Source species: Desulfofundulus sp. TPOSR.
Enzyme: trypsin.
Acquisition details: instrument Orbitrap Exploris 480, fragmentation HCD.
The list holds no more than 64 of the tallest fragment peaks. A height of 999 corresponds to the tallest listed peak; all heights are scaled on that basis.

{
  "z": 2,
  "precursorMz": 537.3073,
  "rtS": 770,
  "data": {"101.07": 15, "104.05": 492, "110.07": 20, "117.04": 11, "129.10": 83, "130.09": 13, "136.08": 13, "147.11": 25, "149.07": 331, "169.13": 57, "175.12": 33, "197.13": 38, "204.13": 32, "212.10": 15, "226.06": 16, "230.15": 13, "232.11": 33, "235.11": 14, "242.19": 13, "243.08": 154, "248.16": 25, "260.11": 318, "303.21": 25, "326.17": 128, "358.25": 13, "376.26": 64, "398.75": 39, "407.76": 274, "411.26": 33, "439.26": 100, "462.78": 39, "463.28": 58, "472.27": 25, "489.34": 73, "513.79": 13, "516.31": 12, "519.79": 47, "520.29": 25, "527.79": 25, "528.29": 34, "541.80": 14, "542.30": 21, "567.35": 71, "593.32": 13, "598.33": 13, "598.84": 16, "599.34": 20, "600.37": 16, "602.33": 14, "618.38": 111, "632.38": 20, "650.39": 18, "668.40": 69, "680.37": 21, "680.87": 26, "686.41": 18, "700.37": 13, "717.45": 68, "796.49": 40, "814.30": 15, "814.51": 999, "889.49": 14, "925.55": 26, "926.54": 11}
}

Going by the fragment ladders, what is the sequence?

In neutral form, the 2+ precursor at m/z 537.3073 has a mass of 1072.600 Da.

y ladder (C-terminus first), start = water + proton (19.018):
y1 147.11: +128.09 = K
y2 248.16: +101.05 = T
y3 376.26: +128.10 = K
y4 489.34: +113.08 = L/I
y5 618.38: +129.04 = E
y6 717.45: +99.07 = V
y7 814.51: +97.06 = P
Whole peptide (MH+) minus the last y ion: 259.10 = a gap that could be C + R, or M + Q

Reading, N- to C-terminus: <259.10>PVELKTK (unresolved stretches are given as masses). L is written for L/I.

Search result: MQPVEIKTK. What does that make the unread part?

The gap of 259.10 is MQ, calculated 259.099.
The whole peptide comes to 1072.595 Da, against 1072.600 measured.

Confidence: near certain
Labelled peaks: y7 = 814.51 | immonium M = 104.05 | b2 = 260.11 | y7^2+ = 407.76 | b2-17 = 243.08 | PVE internal = 326.17 | y5 = 618.38 | PVEI internal = 439.26 | y1-18 = 129.10 | y4 = 489.34 | PVEIK internal = 567.35 | PVEIKT internal = 668.40 | y6 = 717.45 | y3 = 376.26 | y8-17^2+ = 463.28 | PV-28 internal = 169.13 | y7-18 = 796.49 | y8-18^2+ = 462.78 | y7-18^2+ = 398.75 | PV internal = 197.13 | a2 = 232.11 | y2 = 248.16 | y1 = 147.11 | y5-18 = 600.37 | immonium Q = 101.07 | IK internal = 242.19 | y2-18 = 230.15 | y1-17 = 130.09 | y3-18 = 358.25